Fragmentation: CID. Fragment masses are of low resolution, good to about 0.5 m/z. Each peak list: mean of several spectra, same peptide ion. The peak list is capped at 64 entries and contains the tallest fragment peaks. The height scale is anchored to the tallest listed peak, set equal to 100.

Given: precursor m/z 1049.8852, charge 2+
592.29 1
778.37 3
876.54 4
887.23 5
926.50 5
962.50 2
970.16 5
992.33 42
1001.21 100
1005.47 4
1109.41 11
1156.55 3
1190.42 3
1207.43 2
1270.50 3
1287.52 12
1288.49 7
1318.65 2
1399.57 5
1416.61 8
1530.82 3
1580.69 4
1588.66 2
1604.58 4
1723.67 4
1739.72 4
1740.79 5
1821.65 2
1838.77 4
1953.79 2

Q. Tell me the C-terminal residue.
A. Lysine, written K.

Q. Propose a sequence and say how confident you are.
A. NNMC[Carbamidomethyl]YENNS[Phospho]PGNEAYNK (0.99)

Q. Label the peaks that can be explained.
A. y7-NH3 = 778.37; b7 = 926.50; precursor-H3PO4++ = 1001.21; b9-H3PO4 = 1109.41; y10-NH3 = 1156.55; b9-NH3 = 1190.42; b9 = 1207.43; y11-NH3 = 1270.50; y11 = 1287.52; y11 iso1 = 1288.49; y12-H3PO4 = 1318.65; y12-NH3 = 1399.57; y12 = 1416.61; b13 = 1604.58; y14 = 1739.72; b15-H3PO4 = 1740.79; b15-NH3 = 1821.65; b15 = 1838.77